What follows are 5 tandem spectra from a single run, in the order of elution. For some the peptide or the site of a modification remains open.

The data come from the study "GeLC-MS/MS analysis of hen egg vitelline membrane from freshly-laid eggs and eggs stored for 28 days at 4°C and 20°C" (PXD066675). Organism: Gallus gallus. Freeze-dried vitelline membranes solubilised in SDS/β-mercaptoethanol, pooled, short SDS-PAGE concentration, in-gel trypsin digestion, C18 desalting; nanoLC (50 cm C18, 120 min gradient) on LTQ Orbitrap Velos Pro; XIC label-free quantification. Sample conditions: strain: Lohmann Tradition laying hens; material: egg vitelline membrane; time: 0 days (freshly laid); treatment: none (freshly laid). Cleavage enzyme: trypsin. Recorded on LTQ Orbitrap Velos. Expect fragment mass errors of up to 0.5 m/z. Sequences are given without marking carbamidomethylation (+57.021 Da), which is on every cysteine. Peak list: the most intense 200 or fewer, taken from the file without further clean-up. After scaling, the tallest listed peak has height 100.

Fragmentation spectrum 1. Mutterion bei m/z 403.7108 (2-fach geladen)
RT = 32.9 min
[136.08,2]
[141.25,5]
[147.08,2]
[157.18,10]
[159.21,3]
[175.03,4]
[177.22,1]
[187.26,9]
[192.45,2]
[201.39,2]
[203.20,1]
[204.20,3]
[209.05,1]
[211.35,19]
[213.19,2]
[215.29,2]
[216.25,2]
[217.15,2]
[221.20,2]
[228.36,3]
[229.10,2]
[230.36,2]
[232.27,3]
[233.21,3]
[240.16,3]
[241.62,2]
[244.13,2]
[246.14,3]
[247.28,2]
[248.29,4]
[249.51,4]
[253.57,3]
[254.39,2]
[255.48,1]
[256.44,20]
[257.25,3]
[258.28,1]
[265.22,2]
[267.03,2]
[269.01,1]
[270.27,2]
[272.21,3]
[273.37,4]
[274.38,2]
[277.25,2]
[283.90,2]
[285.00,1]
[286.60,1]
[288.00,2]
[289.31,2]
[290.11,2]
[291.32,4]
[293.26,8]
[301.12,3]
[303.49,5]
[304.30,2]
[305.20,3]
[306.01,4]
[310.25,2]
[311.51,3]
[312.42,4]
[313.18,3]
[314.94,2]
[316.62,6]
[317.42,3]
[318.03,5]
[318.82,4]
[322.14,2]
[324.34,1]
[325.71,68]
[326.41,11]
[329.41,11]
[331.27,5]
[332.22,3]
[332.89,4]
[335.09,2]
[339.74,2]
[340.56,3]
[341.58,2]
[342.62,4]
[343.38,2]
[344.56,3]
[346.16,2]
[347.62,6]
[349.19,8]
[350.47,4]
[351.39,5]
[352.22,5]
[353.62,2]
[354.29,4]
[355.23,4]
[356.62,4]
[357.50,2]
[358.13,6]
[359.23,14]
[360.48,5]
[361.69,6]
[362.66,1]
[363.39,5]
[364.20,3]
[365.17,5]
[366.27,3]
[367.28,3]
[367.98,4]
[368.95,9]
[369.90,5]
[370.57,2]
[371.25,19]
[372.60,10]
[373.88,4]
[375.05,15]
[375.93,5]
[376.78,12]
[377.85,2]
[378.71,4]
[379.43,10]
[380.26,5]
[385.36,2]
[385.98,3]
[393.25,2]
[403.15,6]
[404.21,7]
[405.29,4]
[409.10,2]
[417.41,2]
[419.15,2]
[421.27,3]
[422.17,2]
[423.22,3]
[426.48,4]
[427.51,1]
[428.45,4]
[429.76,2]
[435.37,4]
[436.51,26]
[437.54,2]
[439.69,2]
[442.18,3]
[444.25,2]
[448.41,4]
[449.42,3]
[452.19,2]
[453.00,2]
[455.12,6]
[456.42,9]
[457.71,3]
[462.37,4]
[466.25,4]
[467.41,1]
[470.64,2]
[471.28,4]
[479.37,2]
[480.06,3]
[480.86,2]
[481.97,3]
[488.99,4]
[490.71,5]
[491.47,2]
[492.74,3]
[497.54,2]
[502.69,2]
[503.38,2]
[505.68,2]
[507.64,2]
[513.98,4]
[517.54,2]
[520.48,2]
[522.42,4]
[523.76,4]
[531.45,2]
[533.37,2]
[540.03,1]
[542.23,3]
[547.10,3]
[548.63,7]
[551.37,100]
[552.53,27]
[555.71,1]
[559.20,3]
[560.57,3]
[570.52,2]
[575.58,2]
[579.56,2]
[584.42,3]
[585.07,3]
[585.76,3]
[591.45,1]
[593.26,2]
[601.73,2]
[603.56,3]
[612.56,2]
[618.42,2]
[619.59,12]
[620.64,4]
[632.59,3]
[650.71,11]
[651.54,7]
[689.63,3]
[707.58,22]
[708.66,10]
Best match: unidentified

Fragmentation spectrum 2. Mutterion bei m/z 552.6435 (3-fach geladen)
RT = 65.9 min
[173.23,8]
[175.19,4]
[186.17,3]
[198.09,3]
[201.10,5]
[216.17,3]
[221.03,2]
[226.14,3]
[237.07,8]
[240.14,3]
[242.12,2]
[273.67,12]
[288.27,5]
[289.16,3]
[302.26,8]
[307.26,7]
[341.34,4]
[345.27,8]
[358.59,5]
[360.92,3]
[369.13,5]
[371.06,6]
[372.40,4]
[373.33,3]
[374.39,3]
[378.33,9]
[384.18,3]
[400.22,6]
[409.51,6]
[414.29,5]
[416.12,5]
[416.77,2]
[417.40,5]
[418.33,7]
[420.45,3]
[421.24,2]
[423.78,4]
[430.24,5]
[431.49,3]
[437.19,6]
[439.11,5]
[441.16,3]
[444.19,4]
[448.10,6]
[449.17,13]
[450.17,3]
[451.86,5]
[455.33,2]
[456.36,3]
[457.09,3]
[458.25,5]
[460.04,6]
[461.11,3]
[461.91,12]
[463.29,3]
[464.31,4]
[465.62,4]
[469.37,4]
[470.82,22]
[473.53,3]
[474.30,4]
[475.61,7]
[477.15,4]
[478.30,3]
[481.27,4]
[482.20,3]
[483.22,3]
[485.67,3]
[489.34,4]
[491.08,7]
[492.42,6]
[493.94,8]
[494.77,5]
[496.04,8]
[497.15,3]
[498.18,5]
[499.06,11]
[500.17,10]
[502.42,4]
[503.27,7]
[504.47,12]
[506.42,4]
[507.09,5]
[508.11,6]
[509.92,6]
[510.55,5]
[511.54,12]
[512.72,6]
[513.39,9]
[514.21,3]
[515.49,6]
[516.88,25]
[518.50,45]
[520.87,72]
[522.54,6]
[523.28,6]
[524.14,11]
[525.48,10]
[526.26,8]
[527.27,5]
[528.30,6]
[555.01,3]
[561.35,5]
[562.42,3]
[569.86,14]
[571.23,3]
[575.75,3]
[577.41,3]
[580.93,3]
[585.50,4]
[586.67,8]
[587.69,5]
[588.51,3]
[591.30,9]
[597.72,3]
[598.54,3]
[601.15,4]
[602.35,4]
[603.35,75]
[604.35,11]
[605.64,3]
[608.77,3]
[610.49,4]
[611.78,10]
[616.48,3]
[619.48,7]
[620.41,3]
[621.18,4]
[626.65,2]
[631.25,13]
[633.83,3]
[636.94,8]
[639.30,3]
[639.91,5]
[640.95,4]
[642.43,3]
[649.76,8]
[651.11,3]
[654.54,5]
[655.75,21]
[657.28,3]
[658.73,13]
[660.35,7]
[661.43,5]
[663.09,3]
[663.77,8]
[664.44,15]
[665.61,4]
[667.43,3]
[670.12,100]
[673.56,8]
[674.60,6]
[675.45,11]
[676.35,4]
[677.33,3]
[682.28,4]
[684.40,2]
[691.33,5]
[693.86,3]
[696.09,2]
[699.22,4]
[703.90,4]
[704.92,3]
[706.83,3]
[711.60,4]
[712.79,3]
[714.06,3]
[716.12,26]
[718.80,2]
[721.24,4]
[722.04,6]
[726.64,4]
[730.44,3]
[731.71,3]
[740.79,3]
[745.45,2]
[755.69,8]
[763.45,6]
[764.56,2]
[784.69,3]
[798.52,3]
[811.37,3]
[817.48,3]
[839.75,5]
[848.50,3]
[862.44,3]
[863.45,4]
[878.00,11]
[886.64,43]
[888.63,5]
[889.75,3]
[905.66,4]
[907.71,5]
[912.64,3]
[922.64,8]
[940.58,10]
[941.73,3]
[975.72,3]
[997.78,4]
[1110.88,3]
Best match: not identified

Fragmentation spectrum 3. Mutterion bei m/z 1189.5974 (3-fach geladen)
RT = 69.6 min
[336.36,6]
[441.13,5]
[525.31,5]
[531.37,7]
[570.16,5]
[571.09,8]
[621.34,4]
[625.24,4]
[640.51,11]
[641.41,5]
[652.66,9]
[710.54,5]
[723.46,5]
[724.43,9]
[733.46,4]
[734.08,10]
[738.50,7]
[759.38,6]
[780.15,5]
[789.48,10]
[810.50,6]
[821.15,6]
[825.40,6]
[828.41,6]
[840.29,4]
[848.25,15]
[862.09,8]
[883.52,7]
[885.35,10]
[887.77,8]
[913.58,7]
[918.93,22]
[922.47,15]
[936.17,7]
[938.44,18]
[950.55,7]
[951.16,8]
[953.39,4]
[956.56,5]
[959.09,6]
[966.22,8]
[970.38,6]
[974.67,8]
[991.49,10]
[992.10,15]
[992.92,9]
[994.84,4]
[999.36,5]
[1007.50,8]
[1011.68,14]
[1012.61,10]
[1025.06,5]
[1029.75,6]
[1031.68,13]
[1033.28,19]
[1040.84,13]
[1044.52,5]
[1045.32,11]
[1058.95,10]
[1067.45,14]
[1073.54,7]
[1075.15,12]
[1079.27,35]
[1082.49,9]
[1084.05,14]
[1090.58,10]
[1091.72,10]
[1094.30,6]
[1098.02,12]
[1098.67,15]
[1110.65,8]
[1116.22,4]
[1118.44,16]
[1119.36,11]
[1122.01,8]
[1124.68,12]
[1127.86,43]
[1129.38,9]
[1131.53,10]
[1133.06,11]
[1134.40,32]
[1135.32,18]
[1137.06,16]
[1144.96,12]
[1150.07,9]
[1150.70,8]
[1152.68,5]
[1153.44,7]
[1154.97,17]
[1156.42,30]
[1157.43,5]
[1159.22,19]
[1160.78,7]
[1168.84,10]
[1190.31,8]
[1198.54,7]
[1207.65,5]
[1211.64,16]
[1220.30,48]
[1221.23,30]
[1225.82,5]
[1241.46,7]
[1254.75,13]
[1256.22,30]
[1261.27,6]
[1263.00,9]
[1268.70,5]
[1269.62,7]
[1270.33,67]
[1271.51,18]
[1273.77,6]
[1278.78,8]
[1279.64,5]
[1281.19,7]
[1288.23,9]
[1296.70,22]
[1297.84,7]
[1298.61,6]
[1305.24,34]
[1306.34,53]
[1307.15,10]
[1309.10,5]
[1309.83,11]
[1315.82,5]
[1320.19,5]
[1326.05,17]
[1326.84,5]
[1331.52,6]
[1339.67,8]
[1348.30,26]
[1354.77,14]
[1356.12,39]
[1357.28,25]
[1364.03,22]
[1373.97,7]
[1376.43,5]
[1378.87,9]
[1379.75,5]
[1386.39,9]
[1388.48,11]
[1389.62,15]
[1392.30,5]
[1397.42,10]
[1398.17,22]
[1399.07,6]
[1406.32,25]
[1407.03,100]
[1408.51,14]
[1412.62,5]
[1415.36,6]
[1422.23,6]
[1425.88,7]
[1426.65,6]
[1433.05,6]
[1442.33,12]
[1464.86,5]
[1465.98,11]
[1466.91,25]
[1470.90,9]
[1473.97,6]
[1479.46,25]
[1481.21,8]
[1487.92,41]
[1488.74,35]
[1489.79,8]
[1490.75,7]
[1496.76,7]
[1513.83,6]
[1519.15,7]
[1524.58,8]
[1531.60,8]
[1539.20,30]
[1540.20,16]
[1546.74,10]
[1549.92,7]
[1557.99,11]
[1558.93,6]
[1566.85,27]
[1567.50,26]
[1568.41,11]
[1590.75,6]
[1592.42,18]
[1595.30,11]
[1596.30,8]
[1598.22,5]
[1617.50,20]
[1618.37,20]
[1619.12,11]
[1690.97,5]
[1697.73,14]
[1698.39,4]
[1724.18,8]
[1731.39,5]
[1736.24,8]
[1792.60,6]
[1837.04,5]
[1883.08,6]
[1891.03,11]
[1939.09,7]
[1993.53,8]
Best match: unidentified

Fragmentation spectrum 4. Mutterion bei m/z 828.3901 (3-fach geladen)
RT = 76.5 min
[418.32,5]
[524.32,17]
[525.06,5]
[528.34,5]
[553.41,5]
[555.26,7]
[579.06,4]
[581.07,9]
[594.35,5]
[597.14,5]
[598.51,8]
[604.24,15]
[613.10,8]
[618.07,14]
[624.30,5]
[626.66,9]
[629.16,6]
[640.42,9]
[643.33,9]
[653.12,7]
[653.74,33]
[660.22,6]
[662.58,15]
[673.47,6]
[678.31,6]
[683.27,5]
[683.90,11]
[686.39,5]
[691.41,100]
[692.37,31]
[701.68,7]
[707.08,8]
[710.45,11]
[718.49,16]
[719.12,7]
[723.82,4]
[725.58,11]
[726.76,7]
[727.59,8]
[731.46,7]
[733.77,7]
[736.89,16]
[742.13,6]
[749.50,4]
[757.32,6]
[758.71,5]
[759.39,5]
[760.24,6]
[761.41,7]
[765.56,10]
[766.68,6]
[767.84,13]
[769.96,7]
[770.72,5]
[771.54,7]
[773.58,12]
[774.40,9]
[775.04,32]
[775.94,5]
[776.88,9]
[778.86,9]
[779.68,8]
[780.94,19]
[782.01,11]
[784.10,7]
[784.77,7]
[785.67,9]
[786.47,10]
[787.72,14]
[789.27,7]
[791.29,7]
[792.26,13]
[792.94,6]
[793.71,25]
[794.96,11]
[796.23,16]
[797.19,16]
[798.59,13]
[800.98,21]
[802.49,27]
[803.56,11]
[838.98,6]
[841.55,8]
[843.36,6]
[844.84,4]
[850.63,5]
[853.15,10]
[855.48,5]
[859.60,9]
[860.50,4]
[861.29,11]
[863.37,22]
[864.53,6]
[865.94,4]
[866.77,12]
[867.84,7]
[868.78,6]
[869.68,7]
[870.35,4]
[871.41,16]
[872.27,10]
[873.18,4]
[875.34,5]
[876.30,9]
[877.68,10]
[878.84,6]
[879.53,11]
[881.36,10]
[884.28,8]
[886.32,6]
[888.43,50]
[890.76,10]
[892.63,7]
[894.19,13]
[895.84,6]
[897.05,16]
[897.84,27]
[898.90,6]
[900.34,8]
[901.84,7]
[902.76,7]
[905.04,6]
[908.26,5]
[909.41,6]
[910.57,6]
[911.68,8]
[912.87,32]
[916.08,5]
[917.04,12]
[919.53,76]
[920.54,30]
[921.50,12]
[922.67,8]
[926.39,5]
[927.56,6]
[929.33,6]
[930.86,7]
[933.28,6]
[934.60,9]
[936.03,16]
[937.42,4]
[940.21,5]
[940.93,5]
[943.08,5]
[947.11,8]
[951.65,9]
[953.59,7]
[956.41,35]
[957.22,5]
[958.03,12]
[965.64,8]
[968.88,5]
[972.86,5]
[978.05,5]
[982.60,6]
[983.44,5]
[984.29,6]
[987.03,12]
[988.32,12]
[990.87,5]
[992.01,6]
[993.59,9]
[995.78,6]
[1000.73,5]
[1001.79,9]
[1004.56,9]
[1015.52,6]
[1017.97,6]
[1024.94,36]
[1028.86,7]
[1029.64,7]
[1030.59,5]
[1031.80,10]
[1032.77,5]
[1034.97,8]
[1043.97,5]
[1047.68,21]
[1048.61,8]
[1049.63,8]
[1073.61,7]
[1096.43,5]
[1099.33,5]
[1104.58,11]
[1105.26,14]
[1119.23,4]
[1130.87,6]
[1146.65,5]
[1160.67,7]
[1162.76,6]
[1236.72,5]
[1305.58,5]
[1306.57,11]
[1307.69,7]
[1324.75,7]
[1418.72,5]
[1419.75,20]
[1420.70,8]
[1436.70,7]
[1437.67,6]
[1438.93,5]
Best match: (pyro)-QFCHSGYANGFALKVEPSQFGR
ID confidence: good, 90%
Close rivals: n/a
Modified residues: cyclisation to pyroglutamate on the N-terminus; Molecular formula: C112H159N31O32S; Monoisotopic mass: 2482.1488 Da; Bond coverage: 8 of 21; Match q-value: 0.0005; Protein's organism: Gallus gallus
Peak identities: {"594.35": "y5", "691.41": "y6", "919.53": "y8", "1047.68": "y9", "1160.67": "y10", "581.07": "y10^2+", "718.49": "y13^2+", "643.33": "b5", "863.37": "b7", "662.58": "b12^2+", "1436.70": "b13", "897.05": "b16^2+", "692.37": "y6 isotope", "864.53": "b7 isotope", "920.54": "y8 isotope", "1048.61": "y9 isotope", "1437.67": "b13 isotope"}

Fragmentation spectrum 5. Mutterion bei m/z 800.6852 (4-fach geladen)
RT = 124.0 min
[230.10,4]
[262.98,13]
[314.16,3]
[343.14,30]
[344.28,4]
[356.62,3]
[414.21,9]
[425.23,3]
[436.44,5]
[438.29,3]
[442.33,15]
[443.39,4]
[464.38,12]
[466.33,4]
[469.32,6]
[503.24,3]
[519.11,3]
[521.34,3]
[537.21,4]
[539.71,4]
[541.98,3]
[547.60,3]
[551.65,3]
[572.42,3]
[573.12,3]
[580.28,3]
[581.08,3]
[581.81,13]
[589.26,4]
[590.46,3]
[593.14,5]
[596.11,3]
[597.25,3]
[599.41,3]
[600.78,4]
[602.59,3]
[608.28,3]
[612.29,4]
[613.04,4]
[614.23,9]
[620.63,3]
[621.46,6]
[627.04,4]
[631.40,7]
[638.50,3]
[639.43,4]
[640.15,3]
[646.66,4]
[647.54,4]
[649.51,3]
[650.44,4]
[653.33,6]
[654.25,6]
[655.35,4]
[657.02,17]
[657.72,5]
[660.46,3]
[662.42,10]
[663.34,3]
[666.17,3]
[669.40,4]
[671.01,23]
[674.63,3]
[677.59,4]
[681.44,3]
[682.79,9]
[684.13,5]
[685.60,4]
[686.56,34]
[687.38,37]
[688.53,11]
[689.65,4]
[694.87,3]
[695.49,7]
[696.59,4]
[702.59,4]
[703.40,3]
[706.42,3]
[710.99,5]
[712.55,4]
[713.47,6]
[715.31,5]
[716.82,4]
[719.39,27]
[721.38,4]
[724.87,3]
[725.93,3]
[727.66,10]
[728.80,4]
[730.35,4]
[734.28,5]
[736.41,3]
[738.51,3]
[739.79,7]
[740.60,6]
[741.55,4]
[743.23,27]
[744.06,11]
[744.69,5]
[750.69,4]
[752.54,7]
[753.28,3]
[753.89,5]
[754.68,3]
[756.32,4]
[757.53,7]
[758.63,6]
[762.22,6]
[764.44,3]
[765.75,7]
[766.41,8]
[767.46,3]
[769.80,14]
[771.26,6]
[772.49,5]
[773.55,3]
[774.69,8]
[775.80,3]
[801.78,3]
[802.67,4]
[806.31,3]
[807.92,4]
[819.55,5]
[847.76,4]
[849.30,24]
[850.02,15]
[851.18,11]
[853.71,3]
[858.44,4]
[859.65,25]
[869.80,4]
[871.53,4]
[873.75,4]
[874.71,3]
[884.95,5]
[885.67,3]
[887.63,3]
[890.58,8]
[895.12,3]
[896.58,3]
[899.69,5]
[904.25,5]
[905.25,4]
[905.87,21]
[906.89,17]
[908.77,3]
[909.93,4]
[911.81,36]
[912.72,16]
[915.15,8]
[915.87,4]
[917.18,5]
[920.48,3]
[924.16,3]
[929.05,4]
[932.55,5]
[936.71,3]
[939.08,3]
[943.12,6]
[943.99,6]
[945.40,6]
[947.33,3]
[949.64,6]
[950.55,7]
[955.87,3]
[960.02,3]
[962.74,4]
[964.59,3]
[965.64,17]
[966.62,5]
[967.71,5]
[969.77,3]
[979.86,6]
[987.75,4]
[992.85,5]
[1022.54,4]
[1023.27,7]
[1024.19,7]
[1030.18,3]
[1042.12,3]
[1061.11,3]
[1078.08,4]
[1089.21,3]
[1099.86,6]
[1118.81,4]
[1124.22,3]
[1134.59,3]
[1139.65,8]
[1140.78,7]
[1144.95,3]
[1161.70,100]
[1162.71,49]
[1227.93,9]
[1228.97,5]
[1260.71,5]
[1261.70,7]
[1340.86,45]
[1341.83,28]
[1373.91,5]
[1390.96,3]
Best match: none found